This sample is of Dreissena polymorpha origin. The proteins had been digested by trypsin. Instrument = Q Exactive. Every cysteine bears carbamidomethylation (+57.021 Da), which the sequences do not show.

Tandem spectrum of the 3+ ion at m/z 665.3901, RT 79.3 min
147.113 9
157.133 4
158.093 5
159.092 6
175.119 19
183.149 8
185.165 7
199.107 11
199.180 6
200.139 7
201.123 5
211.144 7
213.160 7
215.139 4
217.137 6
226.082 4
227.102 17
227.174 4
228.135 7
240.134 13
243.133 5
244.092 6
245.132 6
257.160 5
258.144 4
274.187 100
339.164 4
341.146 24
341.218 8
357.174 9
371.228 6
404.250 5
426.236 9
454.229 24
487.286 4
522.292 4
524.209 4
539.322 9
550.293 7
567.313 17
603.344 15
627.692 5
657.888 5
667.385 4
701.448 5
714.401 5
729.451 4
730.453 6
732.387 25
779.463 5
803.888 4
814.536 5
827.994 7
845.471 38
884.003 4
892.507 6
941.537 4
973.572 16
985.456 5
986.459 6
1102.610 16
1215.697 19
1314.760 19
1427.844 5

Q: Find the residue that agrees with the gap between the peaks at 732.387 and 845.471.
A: Difference 113.084, in line with leucine or isoleucine (L/I) (residue mass 113.084).

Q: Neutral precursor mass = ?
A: 1993.148 Da, obtained as 3 × (m/z − 1.00728).

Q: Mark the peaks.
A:
175.119: y1 +R
274.187: y2 +V
603.344: y5 +TLD
732.387: y6 +E
845.471: y7 +L
973.572: y8 +K
487.286: y8++
1102.610: y9 +E
1215.697: y10 +L
1314.760: y11 +V
657.888: y11++
1427.844: y12 +I
827.994: y14++ +NL
892.507: y15++ +E
627.692: y16+++ +P
211.144: b2 +LP
454.229: b4 +EN
567.313: b5 +L
779.463: b7 +IV
158.093: y1-NH3
257.160: y2-NH3
884.003: y15-NH3++
183.149: a2
426.236: a4
539.322: a5
185.165: int(IV-CO)
199.107: int(PE-CO)
199.180: int(LI-CO)
200.139: int(NL-CO)
213.160: int(IV)
215.139: int(TL)
226.082: int(EN-H2O)
227.102: int(PE)
227.174: int(LI)
228.135: int(NL)
240.134: int(EK-H2O)
243.133: int(LE)
244.092: int(EN)
258.144: int(EK)
339.164: int(ENL-H2O)
341.146: int(PEN)
341.218: int(NLI)
357.174: int(ENL)
371.228: int(LEK)

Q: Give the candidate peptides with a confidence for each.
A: LPENLIVLEKLETLDVR [99%]